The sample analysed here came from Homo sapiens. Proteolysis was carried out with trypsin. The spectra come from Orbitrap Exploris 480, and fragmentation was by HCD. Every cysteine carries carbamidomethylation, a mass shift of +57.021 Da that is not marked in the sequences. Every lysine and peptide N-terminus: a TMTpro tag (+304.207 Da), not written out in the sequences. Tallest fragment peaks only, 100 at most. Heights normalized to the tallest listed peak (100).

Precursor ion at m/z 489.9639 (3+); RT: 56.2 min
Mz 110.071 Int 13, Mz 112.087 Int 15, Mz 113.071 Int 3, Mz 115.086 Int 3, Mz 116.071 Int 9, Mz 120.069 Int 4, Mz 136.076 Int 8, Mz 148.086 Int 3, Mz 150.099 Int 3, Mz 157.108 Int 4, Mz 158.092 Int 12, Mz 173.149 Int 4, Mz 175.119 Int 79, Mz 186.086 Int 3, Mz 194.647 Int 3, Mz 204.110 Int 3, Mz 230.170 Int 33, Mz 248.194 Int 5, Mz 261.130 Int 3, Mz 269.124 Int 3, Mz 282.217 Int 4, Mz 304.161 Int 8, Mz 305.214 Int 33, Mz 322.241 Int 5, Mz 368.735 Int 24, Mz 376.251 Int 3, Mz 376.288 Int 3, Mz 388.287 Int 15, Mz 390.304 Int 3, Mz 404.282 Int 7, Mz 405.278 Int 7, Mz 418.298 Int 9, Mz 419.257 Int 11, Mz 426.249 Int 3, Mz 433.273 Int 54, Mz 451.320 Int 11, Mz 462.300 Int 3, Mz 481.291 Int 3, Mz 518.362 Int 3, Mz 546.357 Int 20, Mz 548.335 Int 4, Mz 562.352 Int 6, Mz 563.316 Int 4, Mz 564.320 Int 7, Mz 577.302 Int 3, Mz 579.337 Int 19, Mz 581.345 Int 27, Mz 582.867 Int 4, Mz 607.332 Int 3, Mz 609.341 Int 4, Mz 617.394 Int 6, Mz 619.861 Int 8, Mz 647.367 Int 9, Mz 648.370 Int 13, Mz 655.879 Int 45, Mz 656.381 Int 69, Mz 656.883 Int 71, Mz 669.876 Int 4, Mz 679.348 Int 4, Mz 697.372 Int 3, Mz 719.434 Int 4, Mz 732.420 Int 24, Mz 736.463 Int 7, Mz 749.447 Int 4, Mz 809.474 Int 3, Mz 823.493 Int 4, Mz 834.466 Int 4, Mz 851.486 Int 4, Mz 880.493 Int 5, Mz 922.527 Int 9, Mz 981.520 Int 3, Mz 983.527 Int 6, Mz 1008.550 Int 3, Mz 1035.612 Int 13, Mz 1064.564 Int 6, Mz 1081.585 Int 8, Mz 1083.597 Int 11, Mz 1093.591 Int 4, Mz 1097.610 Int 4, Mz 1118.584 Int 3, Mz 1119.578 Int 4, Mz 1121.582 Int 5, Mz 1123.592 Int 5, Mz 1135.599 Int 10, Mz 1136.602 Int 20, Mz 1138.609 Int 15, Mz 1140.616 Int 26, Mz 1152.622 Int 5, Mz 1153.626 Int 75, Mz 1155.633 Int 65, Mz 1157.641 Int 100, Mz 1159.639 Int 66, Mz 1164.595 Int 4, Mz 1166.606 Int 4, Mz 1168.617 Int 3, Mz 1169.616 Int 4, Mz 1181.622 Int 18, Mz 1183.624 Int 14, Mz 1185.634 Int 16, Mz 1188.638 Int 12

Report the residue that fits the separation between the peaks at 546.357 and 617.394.
The step is 71.037; alanine (A) has residue mass 71.037 and matches it.

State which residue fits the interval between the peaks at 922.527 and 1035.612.
Gap 113.085: leucine or isoleucine (L/I), residue mass 113.084.

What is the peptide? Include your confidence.
QLADKER
Certainty: 0.90
Not ruled out: IQADKER - 0.10
The evidence is split between these peptides.

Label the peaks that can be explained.
- 175.119: y_1
- 304.161: y_2
- 736.463: y_3
- 368.735: y_3 2+
- 851.486: y_4
- 426.249: y_4 2+
- 922.527: y_5
- 1035.612: y_6
- 433.273: b_1
- 546.357: b_2
- 617.394: b_3
- 732.420: b_4
- 582.867: b_5 2+
- 157.108: y_1-H2O
- 158.092: y_1-NH3
- 719.434: y_3-NH3
- 834.466: y_4-NH3
- 405.278: a_1
- 518.362: a_2
- 112.087: R-NH3 immonium
- 305.214: tag ion

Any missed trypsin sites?
Yes; the enzyme missed 1, after K5.